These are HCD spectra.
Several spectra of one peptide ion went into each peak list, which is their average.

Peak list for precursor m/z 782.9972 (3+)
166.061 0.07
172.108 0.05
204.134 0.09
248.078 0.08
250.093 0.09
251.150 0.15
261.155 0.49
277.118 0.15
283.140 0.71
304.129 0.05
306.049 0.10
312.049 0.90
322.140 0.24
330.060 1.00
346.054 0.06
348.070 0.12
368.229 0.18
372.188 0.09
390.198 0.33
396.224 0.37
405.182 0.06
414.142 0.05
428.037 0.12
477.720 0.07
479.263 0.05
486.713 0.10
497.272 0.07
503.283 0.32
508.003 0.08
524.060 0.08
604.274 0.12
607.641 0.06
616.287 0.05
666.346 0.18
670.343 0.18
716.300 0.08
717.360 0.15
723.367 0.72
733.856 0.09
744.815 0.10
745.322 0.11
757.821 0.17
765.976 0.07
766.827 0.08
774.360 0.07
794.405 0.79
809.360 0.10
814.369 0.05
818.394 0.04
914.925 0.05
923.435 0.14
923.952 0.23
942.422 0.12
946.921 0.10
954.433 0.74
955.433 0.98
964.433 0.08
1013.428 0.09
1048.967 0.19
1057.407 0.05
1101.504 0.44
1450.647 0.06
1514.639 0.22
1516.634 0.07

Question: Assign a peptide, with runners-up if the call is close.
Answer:
1. SAYPGQITS[Phospho]NM[Oxidation]FC[Carbamidomethyl]AGYLEGGK, probable
2. SAYPGQIT[Phospho]SNM[Oxidation]FC[Carbamidomethyl]AGYLEGGK, unlikely
These differ only in where the modification sits.

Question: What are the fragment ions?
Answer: y2 = 204.13, y3 = 261.16, y4 = 390.20, y5 = 503.28, y6 = 666.35, y7 = 723.37, y8 = 794.41, y9 = 954.43, y9^2 = 477.72, y10 = 1101.50, y18^2 = 1013.43, b3 = 322.14, b6 = 604.27, b7 = 717.36, y4-18 = 372.19, y13-98^2 = 716.30, y14-98^2 = 766.83, y18-98^2 = 964.43, b3-18 = 304.13, PGQ internal = 283.14, PGQI internal = 396.22, PGQIT internal = 497.27

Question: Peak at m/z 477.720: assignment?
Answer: That peak, m/z 477.720, is y9^2: the last 9 residues (CAGYLEGGK), charge 2+.

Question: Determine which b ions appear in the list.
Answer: b3, b6 and b7.

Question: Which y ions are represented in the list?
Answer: y2, y3, y4, y5, y6, y7, y8, y9, y10 and y18.